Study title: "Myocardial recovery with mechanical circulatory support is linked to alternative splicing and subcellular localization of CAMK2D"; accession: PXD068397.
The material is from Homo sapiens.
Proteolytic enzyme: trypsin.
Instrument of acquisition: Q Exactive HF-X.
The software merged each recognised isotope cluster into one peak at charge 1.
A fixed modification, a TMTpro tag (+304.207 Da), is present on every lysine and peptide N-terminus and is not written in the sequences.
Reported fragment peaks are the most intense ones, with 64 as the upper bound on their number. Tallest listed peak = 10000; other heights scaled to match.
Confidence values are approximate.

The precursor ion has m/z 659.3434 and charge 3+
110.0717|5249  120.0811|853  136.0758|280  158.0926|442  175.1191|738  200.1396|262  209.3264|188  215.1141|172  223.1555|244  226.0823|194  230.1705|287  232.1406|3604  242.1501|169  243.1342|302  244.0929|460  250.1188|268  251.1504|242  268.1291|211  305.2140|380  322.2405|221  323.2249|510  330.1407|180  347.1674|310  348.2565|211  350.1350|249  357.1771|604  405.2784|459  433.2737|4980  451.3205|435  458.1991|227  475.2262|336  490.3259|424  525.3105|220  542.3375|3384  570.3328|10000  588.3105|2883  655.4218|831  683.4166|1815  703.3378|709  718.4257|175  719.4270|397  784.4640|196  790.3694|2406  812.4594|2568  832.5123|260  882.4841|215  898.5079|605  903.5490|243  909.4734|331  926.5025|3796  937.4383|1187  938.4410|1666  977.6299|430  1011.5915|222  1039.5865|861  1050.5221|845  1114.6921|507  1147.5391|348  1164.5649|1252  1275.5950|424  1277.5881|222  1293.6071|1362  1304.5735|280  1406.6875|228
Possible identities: {"QHIENLFSDLQDGR": 0.99}
PTMs: only the fixed ones
Formula: C79[13C]7H135N23[15N]2O28
Error: -0.0 ppm
Matched intensity: 88%
Source protein: Dystrophin (DMD, P11532)
Protein positions: 35-48
Observed mass: 1975.008 Da
Residues whose order the peaks leave open: none
Ions assigned: 110.07 (imm(H)), 120.08 (imm(F)), 158.09 (y1-NH3+), 175.12 (y1+), 215.11 (y2-NH3+), 223.16 (HI-CO internal), 226.08 (EN-H2O internal), 232.14 (y2+), 242.15 (LQ internal), 243.13 (IE internal), 244.09 (EN internal), 251.15 (HI internal), 305.21 (whole tag), 330.14 (y3-NH3+), 347.17 (y3+), 350.14 (FSD internal), 357.18 (IEN internal), 405.28 (a1+), 433.27 (b1+), 458.20 (y4-NH3+), 475.23 (y4+), 542.34 (a2+), 570.33 (b2+), 588.31 (y5+), 655.42 (a3+), 683.42 (b3+), 703.34 (y6+), 784.46 (a4+), 790.37 (y7+), 812.46 (b4+), 898.51 (a5+), 909.47 (b5-NH3+), 926.50 (b5+), 937.44 (y8+), 1011.59 (a6+), 1039.59 (b6+), 1050.52 (y9+), 1147.54 (y10-NH3+), 1164.56 (y10+), 1275.60 (y11-H2O+), 1293.61 (y11+), 1406.69 (y12+)